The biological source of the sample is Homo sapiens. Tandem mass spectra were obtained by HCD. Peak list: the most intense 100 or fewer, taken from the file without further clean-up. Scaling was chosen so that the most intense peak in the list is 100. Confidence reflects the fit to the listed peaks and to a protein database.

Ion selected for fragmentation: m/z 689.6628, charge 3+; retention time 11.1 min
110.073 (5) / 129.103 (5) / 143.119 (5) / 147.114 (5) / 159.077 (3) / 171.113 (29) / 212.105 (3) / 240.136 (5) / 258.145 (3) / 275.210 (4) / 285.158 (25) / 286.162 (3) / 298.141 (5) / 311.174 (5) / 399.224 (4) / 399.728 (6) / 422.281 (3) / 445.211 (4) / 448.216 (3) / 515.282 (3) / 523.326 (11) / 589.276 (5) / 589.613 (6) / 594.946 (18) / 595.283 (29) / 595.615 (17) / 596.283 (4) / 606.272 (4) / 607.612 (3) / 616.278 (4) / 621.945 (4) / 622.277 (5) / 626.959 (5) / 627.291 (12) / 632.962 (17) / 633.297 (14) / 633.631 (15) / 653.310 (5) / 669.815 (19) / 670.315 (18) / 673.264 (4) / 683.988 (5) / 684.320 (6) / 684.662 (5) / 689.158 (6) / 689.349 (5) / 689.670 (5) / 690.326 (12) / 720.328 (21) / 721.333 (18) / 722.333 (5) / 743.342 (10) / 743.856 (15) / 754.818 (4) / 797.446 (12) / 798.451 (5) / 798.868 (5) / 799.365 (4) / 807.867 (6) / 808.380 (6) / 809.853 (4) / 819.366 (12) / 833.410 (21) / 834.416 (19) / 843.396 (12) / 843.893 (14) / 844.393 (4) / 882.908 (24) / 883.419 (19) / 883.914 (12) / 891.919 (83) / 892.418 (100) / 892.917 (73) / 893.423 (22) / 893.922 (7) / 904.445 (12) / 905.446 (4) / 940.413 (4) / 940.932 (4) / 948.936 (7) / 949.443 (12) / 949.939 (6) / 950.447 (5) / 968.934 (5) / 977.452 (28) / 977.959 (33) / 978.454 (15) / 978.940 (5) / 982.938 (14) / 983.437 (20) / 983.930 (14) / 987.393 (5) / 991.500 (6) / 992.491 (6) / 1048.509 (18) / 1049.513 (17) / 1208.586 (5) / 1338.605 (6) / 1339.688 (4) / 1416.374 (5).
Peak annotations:
ion	m/z
y1	147.11
y2	275.21
y3	422.28
y4	523.33
y6	797.45
y6^2	399.22
y11	1338.61
y11^2	669.82
y12^2	743.34
y13^2	807.87
y14^2	843.40
y15^2	891.92
y15^3	594.95
y16^2	948.94
y16^3	632.96
y17^2	977.45
b2	171.11
b3	285.16
y1-18	129.10
y13-18^2	798.87
y15-18^2	882.91
y16-17^2	940.41
y17-17^2	968.93
a2	143.12
precursor-17^3	683.99
int(NP)	212.11
int(PAE)	298.14
int(PAEF)	445.21
imm. H	110.07
b3 iso1	286.16
y15^3 iso1	595.28
y15^3 iso2	595.62
y16^3 iso1	633.30
y16^3 iso2	633.63
y11^2 iso1	670.32
precursor-17^3 iso1	684.32
y6 iso1	798.45
y13-18^2 iso1	799.37
y14^2 iso1	843.89
y14^2 iso2	844.39
y15^2 iso1	892.42
y15^2 iso2	892.92
y15^2 iso3	893.42
y16^2 iso1	949.44
y16^2 iso2	949.94
y16^2 iso3	950.45
y17^2 iso1	977.96
y17^2 iso2	978.45
Peptide call: LGNPAEFHDSSDHHTFKK, 0.99
Modified residues: none | Formula: C91H131N27O29 | Precursor error: +2.9 ppm | Protein's organism: Homo sapiens | Precursor neutral mass: 2065.967 Da | Order taken from the database: H8-D12